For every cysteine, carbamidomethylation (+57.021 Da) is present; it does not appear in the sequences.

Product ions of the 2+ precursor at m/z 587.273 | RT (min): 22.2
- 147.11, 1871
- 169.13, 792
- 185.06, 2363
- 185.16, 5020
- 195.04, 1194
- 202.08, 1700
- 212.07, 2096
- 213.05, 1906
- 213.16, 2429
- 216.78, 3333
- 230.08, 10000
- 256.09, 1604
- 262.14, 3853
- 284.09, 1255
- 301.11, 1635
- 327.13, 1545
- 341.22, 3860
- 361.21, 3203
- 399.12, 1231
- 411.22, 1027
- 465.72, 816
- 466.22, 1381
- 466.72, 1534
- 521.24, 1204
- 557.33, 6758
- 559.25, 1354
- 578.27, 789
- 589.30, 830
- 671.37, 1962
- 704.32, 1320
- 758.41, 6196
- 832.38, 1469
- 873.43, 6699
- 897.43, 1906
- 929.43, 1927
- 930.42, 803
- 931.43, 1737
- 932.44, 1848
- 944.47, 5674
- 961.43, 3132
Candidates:
#1 DNADSNPVVDK (99%)
Molecular formula: C47H76N14O21 | Matched intensity: 57% | Cleavages seen: 8 of 10 | From protein: Kinectin 1 (KTN1, A0AAA9SFW6) | Position in protein: 238-248 | Neutral mass: 1172.531 Da | Termini: one end was not made by the enzyme
Interpreted peaks:
- 147.11, 1871 y1
- 169.13, 792 n/a
- 185.06, 2363 n/a
- 185.16, 5020 n/a
- 195.04, 1194 n/a
- 202.08, 1700 a2
- 212.07, 2096 b2-H2O
- 213.05, 1906 b2-NH3
- 213.16, 2429 n/a
- 216.78, 3333 n/a
- 230.08, 10000 b2
- 256.09, 1604 n/a
- 262.14, 3853 y2
- 284.09, 1255 b3-NH3
- 301.11, 1635 b3
- 327.13, 1545 n/a
- 341.22, 3860 n/a
- 361.21, 3203 y3
- 399.12, 1231 b4-NH3
- 411.22, 1027 PVVD internal
- 465.72, 816 n/a
- 466.22, 1381 n/a
- 466.72, 1534 n/a
- 521.24, 1204 n/a
- 557.33, 6758 y5
- 559.25, 1354 n/a
- 578.27, 789 parent-H2O++
- 589.30, 830 n/a
- 671.37, 1962 y6
- 704.32, 1320 n/a
- 758.41, 6196 y7
- 832.38, 1469 n/a
- 873.43, 6699 y8
- 897.43, 1906 n/a
- 929.43, 1927 n/a
- 930.42, 803 n/a
- 931.43, 1737 n/a
- 932.44, 1848 n/a
- 944.47, 5674 y9
- 961.43, 3132 n/a

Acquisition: Source organism: Bos taurus. Sample details: material: testes parenchyma. The proteins were cleaved with trypsin. Instrument = Q Exactive; fragmentation = HCD.